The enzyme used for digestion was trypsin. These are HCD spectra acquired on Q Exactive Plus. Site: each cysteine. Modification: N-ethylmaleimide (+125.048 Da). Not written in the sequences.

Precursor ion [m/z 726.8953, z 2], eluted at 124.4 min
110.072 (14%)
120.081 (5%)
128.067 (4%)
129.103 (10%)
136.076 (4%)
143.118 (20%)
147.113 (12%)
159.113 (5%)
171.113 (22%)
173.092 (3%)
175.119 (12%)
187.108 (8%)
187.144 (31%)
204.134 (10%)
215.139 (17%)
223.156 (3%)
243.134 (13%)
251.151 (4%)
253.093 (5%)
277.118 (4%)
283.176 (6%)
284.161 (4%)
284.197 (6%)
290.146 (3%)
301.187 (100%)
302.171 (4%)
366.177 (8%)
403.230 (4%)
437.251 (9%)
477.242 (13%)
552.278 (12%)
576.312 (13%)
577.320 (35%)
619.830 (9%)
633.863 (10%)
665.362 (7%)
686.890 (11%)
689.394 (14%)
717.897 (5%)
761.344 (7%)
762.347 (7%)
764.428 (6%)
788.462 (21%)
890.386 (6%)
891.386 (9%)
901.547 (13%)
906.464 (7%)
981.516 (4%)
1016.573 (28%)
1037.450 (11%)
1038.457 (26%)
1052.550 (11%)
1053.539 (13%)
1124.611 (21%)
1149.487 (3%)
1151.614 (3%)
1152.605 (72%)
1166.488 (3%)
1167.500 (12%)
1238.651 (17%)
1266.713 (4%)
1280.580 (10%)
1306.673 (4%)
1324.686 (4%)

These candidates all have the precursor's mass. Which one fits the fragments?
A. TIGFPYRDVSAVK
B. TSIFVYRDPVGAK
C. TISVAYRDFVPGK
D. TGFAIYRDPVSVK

TISVAYRDFVPGK, choice C. Ion matches (b and y): 5 for A, 5 for B, 15 for C and 2 for D.

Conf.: 0.99
Identified fragments:
301.187	y3
1152.605	b10
187.144	a2
171.113	internal VA
1124.611	a10
143.118	internal VA-CO
215.139	b2
1238.651	y11
1053.539	b9
576.312	y10^2+
147.113	y1
1052.550	y9
129.103	y1-H2O
204.134	y2
619.830	y11^2+
187.108	y2-NH3
906.464	b8
283.176	y3-H2O
120.081	Imm-F
717.897	parent-H2O^2+
1306.673	b12
981.516	y8
136.076	Imm-Y
284.161	b3-H2O
302.171	b3
1151.614	y10
Probably co-isolated: SVIHDIVLVGGSTR, 2+, precursor 726.91. Ions: y1 175.119, b4 437.251, y5 477.242, b5 552.278, b6 665.362, y7 689.394, b7 764.428, y8 788.462, y9 901.547, y10 1016.573, y12 1266.713